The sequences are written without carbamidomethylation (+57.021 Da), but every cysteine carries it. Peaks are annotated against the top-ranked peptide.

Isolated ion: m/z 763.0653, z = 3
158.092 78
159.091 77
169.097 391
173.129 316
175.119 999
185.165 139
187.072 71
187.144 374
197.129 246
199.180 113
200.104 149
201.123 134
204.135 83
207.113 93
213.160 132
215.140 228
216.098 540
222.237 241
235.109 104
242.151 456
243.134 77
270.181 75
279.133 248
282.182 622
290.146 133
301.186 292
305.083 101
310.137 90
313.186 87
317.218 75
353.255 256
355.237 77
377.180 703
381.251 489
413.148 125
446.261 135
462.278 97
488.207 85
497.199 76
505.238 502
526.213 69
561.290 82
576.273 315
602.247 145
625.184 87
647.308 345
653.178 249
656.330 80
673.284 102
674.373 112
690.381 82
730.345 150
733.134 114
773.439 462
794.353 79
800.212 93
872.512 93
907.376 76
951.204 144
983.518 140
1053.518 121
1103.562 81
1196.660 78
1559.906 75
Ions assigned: b2 169.097 | b3 282.182 | int. PPD 310.137 | y3 317.218 | a4 353.255 | b4 381.251 | y4 446.261 | y5 561.290 | int. PPDYE 602.247 | int. PPDYEA 673.284 | y6 674.373 | b7 690.381 | y7 773.439 | y8 872.512 | b10 1053.518
Rank 1: PALVPPDYEAYAQVVIDEGIK [confident, 99%]
Modifications: none
Mass error: -1.9 ppm
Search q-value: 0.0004
Specificity: one end was not made by the enzyme
Residues whose order the peaks leave open: P1-A2, P5-D7, Y8-A10, Y11-Q13, G19-K21

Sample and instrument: Sampled organism(s): Sordaria macrospora. Mycelium grown 3 days in BMM, biotin pulse; lysis, Strep-Tactin affinity capture of biotinylated proteins, SDS-PAGE, in-gel trypsin digestion, C18 StageTips; nanoLC C18 on Q Exactive HF, data-dependent top10 HCD; MaxQuant LFQ. Sample details: material: mycelium, biotin affinity-enriched proteins; medium: Biomalt maize medium. Enzymatic digestion was performed using trypsin. MS/MS acquired on Q Exactive HF. Multiply charged fragments may be listed at their singly charged m/z, since the data were charge-deconvoluted.